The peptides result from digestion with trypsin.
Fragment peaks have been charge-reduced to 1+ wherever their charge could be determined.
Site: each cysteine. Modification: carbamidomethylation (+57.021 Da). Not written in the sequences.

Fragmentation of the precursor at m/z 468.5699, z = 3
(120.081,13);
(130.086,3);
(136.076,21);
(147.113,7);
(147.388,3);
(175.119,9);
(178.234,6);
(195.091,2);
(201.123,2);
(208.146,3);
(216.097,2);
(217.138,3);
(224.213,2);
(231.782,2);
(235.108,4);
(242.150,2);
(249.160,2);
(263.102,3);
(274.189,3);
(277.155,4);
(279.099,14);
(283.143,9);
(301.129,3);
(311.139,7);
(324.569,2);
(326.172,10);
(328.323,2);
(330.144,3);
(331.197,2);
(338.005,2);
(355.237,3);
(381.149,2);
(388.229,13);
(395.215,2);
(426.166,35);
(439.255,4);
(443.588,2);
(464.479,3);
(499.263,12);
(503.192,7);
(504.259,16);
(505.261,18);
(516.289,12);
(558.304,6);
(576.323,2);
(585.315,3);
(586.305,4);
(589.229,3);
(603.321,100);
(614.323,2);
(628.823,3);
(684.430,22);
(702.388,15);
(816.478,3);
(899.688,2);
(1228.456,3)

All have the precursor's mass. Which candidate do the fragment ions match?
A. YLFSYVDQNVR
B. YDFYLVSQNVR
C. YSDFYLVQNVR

YDFYLVSQNVR, option B. b and y ions with a match: 5 for A, 9 for B and 4 for C.

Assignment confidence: 99%
What each peak is: 603.32: y5, 426.17: b3, 136.08: immonium Y, 702.39: y6, 279.10: b2, 388.23: y3, 120.08: immonium F, 516.29: y4, 499.26: y4-NH3, 175.12: y1, 283.14: internal-FY-CO, 311.14: internal-FY, 277.16: internal-YL, 235.11: internal-DF-CO, 589.23: b4, 274.19: y2, 263.10: internal-DF, 585.32: y5-H2O, 216.10: internal-SQ, 249.16: internal-YL-CO